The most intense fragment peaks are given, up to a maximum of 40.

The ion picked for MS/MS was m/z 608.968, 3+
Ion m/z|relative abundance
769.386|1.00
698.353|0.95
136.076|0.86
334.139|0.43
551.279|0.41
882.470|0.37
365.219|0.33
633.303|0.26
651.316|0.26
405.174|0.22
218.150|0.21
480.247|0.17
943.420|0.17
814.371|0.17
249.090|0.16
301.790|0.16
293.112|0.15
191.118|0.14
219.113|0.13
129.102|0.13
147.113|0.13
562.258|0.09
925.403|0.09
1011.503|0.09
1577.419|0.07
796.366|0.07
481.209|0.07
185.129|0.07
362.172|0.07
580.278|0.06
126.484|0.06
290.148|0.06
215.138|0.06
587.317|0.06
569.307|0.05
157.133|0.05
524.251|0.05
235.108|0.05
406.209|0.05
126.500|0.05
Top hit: M(+15.99)TLAFAYELAFADFAK
Conf.: 0.99
Molecular formula: C87H125N17O24S
Calculated mass: 1823.8804 Da
Intensity explained: 93%
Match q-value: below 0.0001
From protein: Peptide hydrolase (SMACR_01126, A0A8S8ZU21)
Position in protein: 379-394
Measured neutral mass: 1823.882 Da
Ion assignments: 129.10 = y1-H2O+, 136.08 = Imm-Y, 147.11 = y1+, 157.13 = int(LA-CO), 185.13 = int(LA), 191.12 = int(AF-CO), 215.14 = int(TL), 218.15 = y2+, 219.11 = int(AF), 235.11 = int(AY), 249.09 = b2+, 290.15 = int(AFA), 293.11 = int(YE), 334.14 = int(FAD), 362.17 = b3+, 365.22 = y3+, 405.17 = int(AFAD), 480.25 = y4+, 481.21 = int(FADF), 551.28 = y5+, 580.28 = b5+, 587.32 = b6-CH4SO+, 633.30 = b6-H2O+, 651.32 = b6+, 698.35 = y6+, 769.39 = y7+, 796.37 = b7-H2O+, 814.37 = b7+, 882.47 = y8+, 925.40 = b8-H2O+, 943.42 = b8+, 1011.50 = y9+

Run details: Sample source (organism): Sordaria macrospora. Sample details: strain: R19027 (wild type); genotype: wild type; genome: PRJNA391581; material: mycelium; time: 7 days; medium: BMM liquid medium; method: trypsin digestion, pH 8. The sample was digested using trypsin.